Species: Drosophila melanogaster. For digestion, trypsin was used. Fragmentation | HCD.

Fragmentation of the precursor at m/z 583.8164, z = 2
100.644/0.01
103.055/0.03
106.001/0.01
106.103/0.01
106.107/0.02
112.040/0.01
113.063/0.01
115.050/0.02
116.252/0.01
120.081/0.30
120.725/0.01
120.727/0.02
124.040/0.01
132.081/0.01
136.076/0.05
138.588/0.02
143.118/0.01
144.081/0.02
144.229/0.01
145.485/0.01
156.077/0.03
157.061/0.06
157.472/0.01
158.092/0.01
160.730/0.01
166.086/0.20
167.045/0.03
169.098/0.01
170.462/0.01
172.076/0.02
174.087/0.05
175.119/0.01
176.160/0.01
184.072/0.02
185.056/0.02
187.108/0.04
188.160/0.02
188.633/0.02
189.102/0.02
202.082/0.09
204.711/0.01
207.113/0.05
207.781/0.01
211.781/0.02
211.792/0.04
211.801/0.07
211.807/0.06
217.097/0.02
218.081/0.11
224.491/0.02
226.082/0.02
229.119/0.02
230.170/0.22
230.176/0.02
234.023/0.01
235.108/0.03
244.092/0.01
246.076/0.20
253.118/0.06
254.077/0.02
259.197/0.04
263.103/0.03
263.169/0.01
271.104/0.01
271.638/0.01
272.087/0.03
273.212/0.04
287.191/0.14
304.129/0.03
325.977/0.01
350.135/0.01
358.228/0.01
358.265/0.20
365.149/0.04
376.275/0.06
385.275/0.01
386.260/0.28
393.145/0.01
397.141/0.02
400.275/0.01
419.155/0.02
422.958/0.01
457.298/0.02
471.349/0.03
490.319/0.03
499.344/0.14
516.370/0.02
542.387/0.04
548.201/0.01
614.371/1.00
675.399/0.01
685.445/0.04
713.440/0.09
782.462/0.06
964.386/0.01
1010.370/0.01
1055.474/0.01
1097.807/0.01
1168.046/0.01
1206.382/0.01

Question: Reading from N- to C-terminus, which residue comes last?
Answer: Residue: phenylalanine (F).

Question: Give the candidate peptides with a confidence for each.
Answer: (tmt)-GVLDVSNSF
Confidence: 99%

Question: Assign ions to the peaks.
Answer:
imm F: 120.081
y1: 166.086
int(VS-H2O): 169.098
int(SN-CO): 174.087
int(SN-H2O): 184.072
int(VS): 187.108
int(SN): 202.082
int(LD): 229.119
cleaved tag: 230.170
y2-H2O: 235.108
y2: 253.118
a1: 259.197
b1: 287.191
y3-NH3: 350.135
a2: 358.265
b2: 386.260
a3: 471.349
b3: 499.344
b4: 614.371
a5: 685.445
b5: 713.440
b6-H2O: 782.462